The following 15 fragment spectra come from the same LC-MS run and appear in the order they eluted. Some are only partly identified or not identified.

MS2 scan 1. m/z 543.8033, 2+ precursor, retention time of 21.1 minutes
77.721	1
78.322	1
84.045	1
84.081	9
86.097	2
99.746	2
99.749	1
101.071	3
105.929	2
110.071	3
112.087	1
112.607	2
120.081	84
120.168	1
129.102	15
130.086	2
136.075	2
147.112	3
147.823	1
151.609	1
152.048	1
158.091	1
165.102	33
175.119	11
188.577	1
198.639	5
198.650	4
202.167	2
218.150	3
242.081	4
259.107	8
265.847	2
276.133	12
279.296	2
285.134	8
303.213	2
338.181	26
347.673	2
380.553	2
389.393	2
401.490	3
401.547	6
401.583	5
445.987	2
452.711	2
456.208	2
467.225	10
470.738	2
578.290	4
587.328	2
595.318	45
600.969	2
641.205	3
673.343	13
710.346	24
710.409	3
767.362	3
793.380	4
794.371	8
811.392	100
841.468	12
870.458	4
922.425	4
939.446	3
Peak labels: -
Best hit: unidentified

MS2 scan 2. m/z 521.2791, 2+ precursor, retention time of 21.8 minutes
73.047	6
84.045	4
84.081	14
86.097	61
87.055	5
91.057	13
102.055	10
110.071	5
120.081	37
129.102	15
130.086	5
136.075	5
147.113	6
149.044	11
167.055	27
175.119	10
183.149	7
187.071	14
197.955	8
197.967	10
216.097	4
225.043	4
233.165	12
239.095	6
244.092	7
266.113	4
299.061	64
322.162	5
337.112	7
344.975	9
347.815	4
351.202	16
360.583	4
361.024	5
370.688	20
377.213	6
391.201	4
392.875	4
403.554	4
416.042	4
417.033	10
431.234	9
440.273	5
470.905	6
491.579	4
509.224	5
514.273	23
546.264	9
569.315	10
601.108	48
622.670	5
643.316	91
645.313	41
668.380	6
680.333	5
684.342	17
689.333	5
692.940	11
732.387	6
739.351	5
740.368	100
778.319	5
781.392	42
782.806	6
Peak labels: 175.119 y1; 440.273 y3; 569.315 y4; 684.342 y5; 781.392 y6; 391.201 y6(2+); 233.165 a2; 84.045 imm E-H2O; 84.081 imm K-NH3; 86.097 imm L/I; 102.055 imm E; 110.071 imm H; 120.081 imm F
Best hit: FLPDEHKR (prob. 0.85)

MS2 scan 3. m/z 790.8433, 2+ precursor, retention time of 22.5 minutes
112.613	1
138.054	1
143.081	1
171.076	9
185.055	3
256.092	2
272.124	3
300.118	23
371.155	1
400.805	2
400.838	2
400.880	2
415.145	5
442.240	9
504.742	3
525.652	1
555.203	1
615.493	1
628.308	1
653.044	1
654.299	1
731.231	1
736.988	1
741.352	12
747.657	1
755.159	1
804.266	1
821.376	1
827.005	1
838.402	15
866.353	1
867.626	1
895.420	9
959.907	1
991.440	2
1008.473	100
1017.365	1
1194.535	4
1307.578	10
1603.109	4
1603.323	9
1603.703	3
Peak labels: 866.353 y7
Best hit: QMNMLPSEWSDSR (prob. 0.55)

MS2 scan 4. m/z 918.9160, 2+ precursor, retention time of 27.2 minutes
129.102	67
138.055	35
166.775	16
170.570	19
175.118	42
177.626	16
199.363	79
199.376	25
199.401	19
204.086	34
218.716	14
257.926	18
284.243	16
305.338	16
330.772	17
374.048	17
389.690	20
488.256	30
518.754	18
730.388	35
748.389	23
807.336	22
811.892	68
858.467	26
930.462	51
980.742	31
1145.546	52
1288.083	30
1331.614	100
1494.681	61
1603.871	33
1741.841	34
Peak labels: -
Best hit: not identified

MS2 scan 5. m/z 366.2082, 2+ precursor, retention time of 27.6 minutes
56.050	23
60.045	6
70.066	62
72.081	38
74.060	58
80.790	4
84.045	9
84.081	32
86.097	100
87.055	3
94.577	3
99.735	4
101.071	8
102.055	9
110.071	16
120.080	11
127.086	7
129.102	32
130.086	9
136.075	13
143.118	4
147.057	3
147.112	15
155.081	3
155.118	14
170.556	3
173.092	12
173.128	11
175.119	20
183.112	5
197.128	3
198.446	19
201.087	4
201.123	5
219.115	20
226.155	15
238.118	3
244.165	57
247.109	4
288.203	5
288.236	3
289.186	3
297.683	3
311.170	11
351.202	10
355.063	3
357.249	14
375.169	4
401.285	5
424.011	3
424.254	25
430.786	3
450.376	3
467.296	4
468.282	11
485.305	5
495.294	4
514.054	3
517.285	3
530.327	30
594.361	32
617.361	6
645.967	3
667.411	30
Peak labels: -
Best hit: unassigned

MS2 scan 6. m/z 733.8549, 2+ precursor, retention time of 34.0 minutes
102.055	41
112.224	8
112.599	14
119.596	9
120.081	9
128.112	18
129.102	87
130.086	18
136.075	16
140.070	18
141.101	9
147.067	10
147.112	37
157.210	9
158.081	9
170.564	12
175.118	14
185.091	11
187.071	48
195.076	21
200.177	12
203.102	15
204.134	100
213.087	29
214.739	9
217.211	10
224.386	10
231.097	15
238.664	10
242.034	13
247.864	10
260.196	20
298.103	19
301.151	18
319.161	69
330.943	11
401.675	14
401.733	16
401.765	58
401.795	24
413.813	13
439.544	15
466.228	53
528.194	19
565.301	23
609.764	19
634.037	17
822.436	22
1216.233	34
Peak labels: -
Best hit: not identified

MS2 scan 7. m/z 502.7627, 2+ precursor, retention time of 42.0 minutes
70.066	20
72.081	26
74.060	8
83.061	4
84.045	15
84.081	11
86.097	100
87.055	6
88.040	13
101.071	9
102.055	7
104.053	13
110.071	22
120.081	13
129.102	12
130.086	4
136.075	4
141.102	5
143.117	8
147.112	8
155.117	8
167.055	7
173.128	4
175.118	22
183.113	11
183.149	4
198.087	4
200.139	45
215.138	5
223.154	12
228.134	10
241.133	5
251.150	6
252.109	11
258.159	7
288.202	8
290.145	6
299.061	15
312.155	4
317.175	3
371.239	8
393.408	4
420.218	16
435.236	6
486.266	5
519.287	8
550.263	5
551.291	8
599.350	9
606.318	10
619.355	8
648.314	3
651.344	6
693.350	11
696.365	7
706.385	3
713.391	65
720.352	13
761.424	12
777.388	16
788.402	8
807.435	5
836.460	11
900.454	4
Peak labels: 175.118 y1; 435.236 y3; 550.263 y4; 777.388 y6; 228.134 b2; 371.239 y3-CH4SO; 486.266 y4-CH4SO; 599.350 y5-CH4SO; 713.391 y6-CH4SO; 87.055 a1; 200.139 a2; 86.097 imm L/I; 88.040 imm D; 104.053 imm M
Best hit: NINLDIM[+15.9949]R (prob. 0.55)

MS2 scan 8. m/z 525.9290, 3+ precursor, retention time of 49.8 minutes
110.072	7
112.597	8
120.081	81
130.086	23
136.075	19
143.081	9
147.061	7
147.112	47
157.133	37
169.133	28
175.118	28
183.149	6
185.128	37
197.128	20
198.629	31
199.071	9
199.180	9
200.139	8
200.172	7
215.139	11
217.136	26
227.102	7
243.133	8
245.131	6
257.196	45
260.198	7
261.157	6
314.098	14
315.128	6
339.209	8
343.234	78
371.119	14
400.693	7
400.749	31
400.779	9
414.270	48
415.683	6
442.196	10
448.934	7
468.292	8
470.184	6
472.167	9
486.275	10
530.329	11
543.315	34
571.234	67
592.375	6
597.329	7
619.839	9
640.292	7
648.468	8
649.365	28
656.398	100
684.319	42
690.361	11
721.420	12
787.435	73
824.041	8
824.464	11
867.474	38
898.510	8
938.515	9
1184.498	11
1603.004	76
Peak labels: -
Best hit: unidentified

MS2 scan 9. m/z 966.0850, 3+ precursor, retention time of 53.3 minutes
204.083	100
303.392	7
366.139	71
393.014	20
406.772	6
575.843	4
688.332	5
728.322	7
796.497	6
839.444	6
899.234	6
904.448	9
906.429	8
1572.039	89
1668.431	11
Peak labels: -
Best hit: no confident match

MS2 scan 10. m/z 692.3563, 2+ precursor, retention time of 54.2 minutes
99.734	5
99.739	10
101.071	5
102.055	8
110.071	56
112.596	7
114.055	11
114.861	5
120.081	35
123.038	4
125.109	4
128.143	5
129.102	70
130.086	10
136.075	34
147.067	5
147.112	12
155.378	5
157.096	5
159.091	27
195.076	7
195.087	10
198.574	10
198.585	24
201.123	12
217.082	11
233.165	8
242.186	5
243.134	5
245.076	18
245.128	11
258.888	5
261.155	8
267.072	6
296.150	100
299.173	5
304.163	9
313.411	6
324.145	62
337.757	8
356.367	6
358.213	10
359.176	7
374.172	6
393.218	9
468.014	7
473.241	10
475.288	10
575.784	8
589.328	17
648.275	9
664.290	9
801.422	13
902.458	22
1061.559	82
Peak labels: -
Best hit: no confident match

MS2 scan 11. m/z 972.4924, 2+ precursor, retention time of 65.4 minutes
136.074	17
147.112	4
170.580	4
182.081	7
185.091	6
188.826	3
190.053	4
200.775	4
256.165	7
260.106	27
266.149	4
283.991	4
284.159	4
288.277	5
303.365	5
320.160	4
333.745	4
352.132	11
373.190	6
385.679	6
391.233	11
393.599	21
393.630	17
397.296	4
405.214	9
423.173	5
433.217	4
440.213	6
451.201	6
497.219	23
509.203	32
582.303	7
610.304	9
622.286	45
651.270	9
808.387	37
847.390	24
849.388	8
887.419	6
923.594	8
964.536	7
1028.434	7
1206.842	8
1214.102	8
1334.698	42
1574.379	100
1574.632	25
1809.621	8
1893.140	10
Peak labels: -
Best hit: none found

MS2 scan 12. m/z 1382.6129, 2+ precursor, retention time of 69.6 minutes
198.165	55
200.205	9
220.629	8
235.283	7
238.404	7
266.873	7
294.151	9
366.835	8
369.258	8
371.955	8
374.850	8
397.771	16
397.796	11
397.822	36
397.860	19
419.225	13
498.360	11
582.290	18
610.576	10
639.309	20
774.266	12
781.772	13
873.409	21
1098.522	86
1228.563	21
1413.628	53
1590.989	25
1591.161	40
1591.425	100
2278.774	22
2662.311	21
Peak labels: -
Best hit: unassigned

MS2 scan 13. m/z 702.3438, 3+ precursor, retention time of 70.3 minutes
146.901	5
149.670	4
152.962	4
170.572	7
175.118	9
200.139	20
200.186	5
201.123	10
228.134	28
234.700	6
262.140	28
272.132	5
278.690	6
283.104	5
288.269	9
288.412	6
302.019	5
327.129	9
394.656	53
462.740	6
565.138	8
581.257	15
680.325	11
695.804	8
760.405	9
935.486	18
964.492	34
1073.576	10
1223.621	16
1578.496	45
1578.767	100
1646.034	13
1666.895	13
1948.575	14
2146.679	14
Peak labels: -
Best hit: none found

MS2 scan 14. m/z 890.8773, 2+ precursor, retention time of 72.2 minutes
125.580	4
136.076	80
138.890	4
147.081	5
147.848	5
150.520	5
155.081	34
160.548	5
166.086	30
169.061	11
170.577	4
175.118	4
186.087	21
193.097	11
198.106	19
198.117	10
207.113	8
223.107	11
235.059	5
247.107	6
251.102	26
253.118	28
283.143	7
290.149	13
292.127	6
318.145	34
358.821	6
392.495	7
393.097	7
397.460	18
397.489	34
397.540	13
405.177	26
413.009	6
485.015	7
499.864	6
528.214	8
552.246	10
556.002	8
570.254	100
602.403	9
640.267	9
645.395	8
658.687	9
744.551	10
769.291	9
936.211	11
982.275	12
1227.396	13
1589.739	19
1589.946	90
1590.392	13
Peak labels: -
Best hit: none found

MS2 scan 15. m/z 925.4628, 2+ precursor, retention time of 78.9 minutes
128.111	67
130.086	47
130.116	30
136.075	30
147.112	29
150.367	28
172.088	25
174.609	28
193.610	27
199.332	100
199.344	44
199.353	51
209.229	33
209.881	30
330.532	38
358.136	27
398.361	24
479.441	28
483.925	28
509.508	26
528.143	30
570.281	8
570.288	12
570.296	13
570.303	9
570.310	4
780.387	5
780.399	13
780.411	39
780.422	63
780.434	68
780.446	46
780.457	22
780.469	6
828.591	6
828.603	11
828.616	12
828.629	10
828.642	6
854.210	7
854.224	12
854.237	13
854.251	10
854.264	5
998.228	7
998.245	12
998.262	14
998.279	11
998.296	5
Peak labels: 147.112 y1; 570.296 y4; 780.434 y6; 130.086 y1-NH3
Best hit: INQDIEDELPLFFEK (prob. 0.45)

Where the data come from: The sample originates from Schistosoma mansoni. Experimental condition: material: esophageal fragment of adult worm; time: adult, 45 days after mouse infection. The proteins were cleaved with trypsin. The instrument used was Q Exactive HF.